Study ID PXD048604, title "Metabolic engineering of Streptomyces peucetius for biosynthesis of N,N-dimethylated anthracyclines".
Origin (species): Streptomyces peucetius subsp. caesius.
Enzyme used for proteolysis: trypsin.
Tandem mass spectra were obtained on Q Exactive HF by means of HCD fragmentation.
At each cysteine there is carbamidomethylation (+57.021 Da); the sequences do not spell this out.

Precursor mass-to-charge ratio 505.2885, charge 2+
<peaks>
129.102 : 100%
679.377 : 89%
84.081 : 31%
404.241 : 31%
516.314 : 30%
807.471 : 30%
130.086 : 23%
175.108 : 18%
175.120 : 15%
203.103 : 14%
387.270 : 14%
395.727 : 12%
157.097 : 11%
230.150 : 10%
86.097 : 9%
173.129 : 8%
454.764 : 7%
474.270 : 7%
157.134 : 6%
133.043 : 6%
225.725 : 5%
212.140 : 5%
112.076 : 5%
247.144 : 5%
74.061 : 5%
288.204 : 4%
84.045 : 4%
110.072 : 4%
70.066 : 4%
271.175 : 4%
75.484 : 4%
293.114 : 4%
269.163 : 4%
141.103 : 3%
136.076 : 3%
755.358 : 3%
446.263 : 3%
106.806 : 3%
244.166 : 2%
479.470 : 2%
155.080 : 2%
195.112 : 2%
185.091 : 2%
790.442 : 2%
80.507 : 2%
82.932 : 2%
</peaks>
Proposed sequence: TTKYEVLR
Estimated probability: 0.99
Not ruled out: none found
PTMs: none
Monoisotopic mass: 1008.5604 Da
Intensity explained: 61%
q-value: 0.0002
Precursor neutral mass: 1008.562 Da
Labelled peaks:
| m/z | ion |
|---|---|
| 74.061 | a1 |
| 84.045 | imm E-H2O |
| 84.081 | imm K-NH3 |
| 86.097 | imm L/I |
| 136.076 | imm Y |
| 175.108 | a2 |
| 175.120 | y1 |
| 185.091 | b2-H2O |
| 203.103 | b2 |
| 212.140 | int(TK-H2O) |
| 230.150 | int(TK) |
| 271.175 | y2-NH3 |
| 288.204 | y2 |
| 293.114 | int(YE) |
| 387.270 | y3 |
| 395.727 | y6-NH3++ |
| 404.241 | y6++ |
| 454.764 | y7++ |
| 516.314 | y4 |
| 679.377 | y5 |
| 790.442 | y6-NH3 |
| 807.471 | y6 |